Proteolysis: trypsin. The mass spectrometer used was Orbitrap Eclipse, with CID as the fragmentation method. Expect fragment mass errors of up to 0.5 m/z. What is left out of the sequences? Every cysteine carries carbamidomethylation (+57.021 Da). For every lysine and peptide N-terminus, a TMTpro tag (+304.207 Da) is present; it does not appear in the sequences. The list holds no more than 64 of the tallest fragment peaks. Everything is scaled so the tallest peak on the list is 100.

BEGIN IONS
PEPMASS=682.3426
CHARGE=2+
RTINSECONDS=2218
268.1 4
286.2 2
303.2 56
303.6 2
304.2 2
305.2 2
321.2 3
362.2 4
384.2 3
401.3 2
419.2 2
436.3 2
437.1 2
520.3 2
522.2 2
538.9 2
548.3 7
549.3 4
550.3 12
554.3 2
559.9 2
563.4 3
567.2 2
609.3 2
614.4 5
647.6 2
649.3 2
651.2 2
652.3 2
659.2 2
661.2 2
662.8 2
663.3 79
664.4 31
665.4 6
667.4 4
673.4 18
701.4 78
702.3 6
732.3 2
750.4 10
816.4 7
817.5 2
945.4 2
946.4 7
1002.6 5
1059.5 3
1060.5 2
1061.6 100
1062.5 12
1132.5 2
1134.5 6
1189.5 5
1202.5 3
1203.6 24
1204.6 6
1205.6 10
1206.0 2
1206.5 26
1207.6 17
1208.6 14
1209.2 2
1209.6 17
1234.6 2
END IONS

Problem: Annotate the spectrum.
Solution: 303.2 (y3 +GAR) | 614.4 (y6 +PVD) | 701.4 (y7 +S) | 816.4 (y8 +D) | 1002.6 (y10 +GE) | 362.2 (b1 +G) | 548.3 (b3 +GE) | 663.3 (b4 +D) | 750.4 (b5 +S) | 946.4 (b7 +PV) | 1061.6 (b8 +D) | 1189.5 (b10 +GA) | 673.4 (precursor-H2O(2+)) | 549.3 (b3 iso1) | 664.4 (b4 iso1) | 702.3 (y7 iso1) | 817.5 (y8 iso1) | 1062.5 (b8 iso1)

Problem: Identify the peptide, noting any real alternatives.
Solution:
1) GGEDSPVDGAR (confidence 0.99)